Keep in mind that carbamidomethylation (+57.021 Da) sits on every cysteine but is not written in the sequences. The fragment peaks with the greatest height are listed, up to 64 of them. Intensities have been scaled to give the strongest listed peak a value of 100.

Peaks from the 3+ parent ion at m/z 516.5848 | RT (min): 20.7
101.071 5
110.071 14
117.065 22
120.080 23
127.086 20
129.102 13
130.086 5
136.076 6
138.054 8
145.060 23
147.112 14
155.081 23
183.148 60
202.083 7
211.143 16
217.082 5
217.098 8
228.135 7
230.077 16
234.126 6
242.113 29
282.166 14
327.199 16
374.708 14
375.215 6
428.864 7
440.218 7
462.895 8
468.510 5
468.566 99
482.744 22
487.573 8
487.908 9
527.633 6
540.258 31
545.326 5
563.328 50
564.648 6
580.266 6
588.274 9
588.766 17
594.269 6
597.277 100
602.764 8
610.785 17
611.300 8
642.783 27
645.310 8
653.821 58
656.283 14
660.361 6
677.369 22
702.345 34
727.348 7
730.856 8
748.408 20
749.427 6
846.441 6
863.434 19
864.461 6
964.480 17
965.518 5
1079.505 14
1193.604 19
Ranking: {"SGPINDTDANPRYK": 0.99}
Mods: none
Precursor mass error: -3.2 ppm
Intensity explained: 78%
Cleavages seen: 11 of 13
Protein: Caspase-7 (CASP7, P55210)
Organism: Homo sapiens
Measured neutral mass: 1546.733 Da
Matched peaks: a2 (117.065), internal-GP-CO (127.086), y1-H2O (129.102), y1-NH3 (130.086), imm Y (136.076), b2 (145.060), y1 (147.112), internal-GP (155.081), internal-PI-CO (183.148), internal-ND-CO (202.083), internal-PI (211.143), internal-DT (217.082), internal-IN (228.135), internal-ND (230.077), b3 (242.113), y4^2 (282.166), y6^2 (374.708), y12^3 (468.566), y8^2 (482.744), y13^3 (487.573), y13^3 isotope (487.908), y9^2 (540.258), y4 (563.328), y10-H2O^2 (588.274), y10-NH3^2 (588.766), y10^2 (597.277), b12-H2O^2 (610.785), y11-NH3^2 (645.310), y11^2 (653.821), internal-PINDTD (656.283), y5 (677.369), y12^2 (702.345), y13^2 (730.856), y6 (748.408), y7 (863.434), y8 (964.480), y9 (1079.505)

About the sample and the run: The sample originates from Homo sapiens. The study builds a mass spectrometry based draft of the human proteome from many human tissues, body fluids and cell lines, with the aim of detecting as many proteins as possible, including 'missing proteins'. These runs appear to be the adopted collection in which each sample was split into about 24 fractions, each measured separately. Precursor fragmentation: HCD.